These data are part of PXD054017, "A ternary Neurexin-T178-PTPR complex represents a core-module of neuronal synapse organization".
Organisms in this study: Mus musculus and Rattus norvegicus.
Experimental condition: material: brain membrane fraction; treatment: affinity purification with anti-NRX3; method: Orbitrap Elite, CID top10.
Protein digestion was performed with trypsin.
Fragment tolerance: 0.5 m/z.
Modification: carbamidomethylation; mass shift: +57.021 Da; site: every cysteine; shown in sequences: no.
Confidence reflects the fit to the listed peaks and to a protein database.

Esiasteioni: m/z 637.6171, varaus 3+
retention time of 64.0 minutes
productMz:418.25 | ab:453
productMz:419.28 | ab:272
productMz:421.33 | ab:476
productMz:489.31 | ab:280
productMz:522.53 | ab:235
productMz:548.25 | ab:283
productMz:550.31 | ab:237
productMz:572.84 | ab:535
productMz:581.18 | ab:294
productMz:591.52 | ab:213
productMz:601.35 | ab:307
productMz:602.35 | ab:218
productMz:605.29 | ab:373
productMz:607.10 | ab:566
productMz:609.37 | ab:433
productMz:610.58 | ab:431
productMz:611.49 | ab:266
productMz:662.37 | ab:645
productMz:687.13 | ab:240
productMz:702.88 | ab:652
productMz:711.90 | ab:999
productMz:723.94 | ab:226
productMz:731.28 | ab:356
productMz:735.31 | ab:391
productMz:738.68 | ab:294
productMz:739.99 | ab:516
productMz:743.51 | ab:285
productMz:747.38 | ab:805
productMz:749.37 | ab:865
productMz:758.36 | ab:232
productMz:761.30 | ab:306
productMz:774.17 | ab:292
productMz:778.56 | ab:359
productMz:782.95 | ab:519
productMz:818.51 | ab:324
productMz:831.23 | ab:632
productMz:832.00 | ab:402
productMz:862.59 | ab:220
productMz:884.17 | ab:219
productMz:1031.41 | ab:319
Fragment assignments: {"605.29": "y5", "662.37": "y6 +G", "749.37": "y7 +S", "862.59": "y8 +I", "711.90": "y13²⁺", "782.95": "y15²⁺ +AA", "818.51": "y16²⁺ +A", "418.25": "b4", "489.31": "b5 +A", "758.36": "b8-H2O"}
Best match: S[Formyl]CAAAGTECLISGWGNTK
Assignment confidence: low, 60%
Next best: [Formyl]-SCAAAGTECLISGWGNTK (very low, 30%)
Positional isomers that this scan does not fully resolve.
From protein: Trypsin (P00761)